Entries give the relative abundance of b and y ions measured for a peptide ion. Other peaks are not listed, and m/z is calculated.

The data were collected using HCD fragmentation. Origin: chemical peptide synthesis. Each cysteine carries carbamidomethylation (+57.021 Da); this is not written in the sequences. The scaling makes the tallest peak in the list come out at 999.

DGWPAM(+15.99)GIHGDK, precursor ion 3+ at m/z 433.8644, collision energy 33
147.113	291	y(1)
173.056	144	b(2)
228.614	33	y(4)++
262.140	163	y(2)
313.666	30	y(6)++
319.161	626	y(3)
359.135	156	b(3)
387.184	97	y(7)++
422.703	189	y(8)++
456.220	832	y(4)
471.229	999	y(9)++
564.269	31	y(10)++
569.304	111	y(5)
626.326	727	y(6)
731.282	12	b(7)
773.361	594	y(7)
844.398	771	y(8)
941.451	45	y(9)

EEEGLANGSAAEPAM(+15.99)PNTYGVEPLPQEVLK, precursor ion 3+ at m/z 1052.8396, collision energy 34
147.113	129	y(1)
259.092	75	b(2)
260.197	97	y(2)
357.213	53	y(6)++
359.265	75	y(3)
488.308	100	y(4)
558.241	72	b(5)
629.278	51	b(6)
686.380	104	y(12)++
713.419	999	y(6)
743.321	91	b(7)
826.503	54	y(7)
923.556	747	y(8)
1052.599	352	y(9)
1151.667	50	y(10)
1158.491	118	b(12)
1208.688	458	y(11)
1371.752	161	y(12)
1472.800	69	y(13)
1473.616	38	b(15)
1683.895	128	y(15)

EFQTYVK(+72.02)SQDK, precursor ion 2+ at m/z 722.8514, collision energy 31
147.113	144	y(1)
262.140	213	y(2)
277.118	159	b(2)
339.177	7	y(5)++
388.711	15	y(6)++
390.198	163	y(3)
405.177	127	b(3)
470.243	17	y(7)++
477.230	888	y(4)
506.225	52	b(4)
520.767	4	y(8)++
584.796	6	y(9)++
592.285	8	b(9)++
658.330	10	y(10)++
669.288	34	b(5)
677.346	999	y(5)
768.356	16	b(6)
776.415	939	y(6)
939.478	553	y(7)
968.472	11	b(7)
1040.526	644	y(8)
1168.584	186	y(9)
1315.653	7	y(10)

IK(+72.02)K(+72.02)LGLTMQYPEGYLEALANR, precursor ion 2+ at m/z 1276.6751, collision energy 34
175.119	144	y(1)
289.162	83	y(2)
314.207	504	b(2)
360.199	182	y(3)
473.283	75	y(4)
514.324	664	b(3)
544.320	237	y(5)
627.408	61	b(4)
673.363	81	y(6)
684.429	120	b(5)
786.447	71	y(7)
797.513	45	b(6)
949.510	57	y(8)
1006.532	250	y(9)
1135.574	63	y(10)
1232.627	999	y(11)
1395.690	433	y(12)
1523.749	205	y(13)
1654.789	284	y(14)
1755.837	353	y(15)
1868.921	69	y(16)
1925.943	243	y(17)

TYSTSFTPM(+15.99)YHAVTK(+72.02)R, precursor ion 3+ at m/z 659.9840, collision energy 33
175.119	196	y(1)
265.118	449	b(2)
352.150	77	b(3)
375.235	38	y(2)
392.227	76	y(6)++
473.759	41	y(7)++
476.283	193	y(3)
547.277	74	y(8)++
575.351	161	y(4)
595.803	999	y(9)++
646.327	274	y(10)++
646.388	399	y(5)
719.861	67	y(11)++
763.377	147	y(12)++
783.447	362	y(6)
813.901	60	y(13)++
857.417	164	y(14)++
946.510	256	y(7)
1093.546	87	y(8)
1190.599	542	y(9)
1291.646	82	y(10)
1525.747	25	y(12)

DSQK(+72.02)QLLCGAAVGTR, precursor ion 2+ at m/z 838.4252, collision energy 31
175.119	999	y(1)
203.066	94	b(2)
276.167	199	y(2)
331.125	101	b(3)
333.188	757	y(3)
432.257	670	y(4)
443.237	206	b(7)++
503.294	542	y(5)
531.241	689	b(4)
574.331	66	y(6)
631.352	992	y(7)
659.299	188	b(5)
772.384	177	b(6)
791.383	25	y(8)
885.468	60	b(7)
1045.498	39	b(8)
1102.520	107	b(9)

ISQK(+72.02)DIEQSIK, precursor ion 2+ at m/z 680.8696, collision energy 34
147.113	270	y(1)
201.123	146	b(2)
260.197	93	y(2)
329.182	118	b(3)
347.229	228	y(3)
475.287	247	y(4)
516.782	70	y(8)++
529.298	44	b(4)
580.812	73	y(9)++
604.330	400	y(5)
624.328	56	y(10)++
644.325	63	b(5)
717.414	354	y(6)
832.441	999	y(7)
1032.557	811	y(8)
1160.616	171	y(9)
1247.648	338	y(10)

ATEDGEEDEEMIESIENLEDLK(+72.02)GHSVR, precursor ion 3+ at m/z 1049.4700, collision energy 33
173.092	399	b(2)
175.119	805	y(1)
274.187	185	y(2)
278.154	280	y(5)++
361.219	371	y(3)
555.300	999	y(5)
755.416	538	y(6)
868.500	586	y(7)
983.527	681	y(8)
1112.569	740	y(9)
1225.654	390	y(10)
1339.696	641	y(11)
1468.739	638	y(12)
1797.898	250	y(15)

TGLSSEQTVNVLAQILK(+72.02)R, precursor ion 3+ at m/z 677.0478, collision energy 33
159.076	44	b(2)
175.119	321	y(1)
272.160	82	b(3)
359.193	32	b(4)
375.235	141	y(2)
488.319	390	y(3)
575.267	25	b(6)
601.403	337	y(4)
703.326	83	b(7)
729.462	534	y(5)
800.499	999	y(6)
804.373	114	b(8)
903.442	81	b(9)
913.583	499	y(7)
1012.651	77	y(8)
1017.485	226	b(10)
1116.553	274	b(11)
1126.694	218	y(9)
1225.763	27	y(10)

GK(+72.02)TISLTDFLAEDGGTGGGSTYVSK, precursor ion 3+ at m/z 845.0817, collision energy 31
147.113	701	y(1)
234.145	950	y(2)
258.145	999	b(2)
333.213	477	y(3)
336.700	27	b(6)++
359.193	927	b(3)
387.224	42	b(7)++
399.703	45	y(8)++
428.214	335	y(9)++
444.737	110	b(8)++
472.277	233	b(4)
496.277	430	y(4)
518.271	126	b(9)++
559.309	151	b(5)
574.814	12	b(10)++
593.273	177	y(13)++
597.324	168	y(5)
684.356	55	y(6)
732.367	19	b(13)++
741.378	239	y(7)
798.399	675	y(8)
855.421	829	y(9)
888.467	331	b(8)
956.468	426	y(10)
1013.490	90	y(11)
1035.536	255	b(9)
1070.511	465	y(12)
1148.620	19	b(10)
1185.538	401	y(13)
1314.581	327	y(14)
1385.618	180	y(15)
1463.726	69	b(13)
1520.748	8	b(14)

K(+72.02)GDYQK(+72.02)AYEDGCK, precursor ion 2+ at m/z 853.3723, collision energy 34
147.113	105	y(1)
258.145	247	b(2)
364.165	128	y(3)
373.172	999	b(3)
536.235	128	b(4)
664.294	170	b(5)
864.410	79	b(6)
935.447	52	b(7)
1098.510	12	b(8)
1342.580	13	b(10)
1505.621	110	y(12)

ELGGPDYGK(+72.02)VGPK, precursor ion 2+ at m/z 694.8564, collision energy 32
147.113	159	y(1)
243.134	366	b(2)
244.166	353	y(2)
300.155	66	b(3)
301.187	743	y(3)
357.177	64	b(4)
400.255	292	y(4)
410.732	27	y(7)++
468.245	2	y(8)++
516.772	999	y(9)++
545.282	149	y(10)++
573.277	7	b(11)++
573.793	44	y(11)++
600.372	121	y(5)
630.335	28	y(12)++
657.393	856	y(6)
820.456	664	y(7)
935.483	370	y(8)
989.457	14	b(9)
1032.536	412	y(9)
1089.557	206	y(10)
1146.579	538	y(11)
1259.663	15	y(12)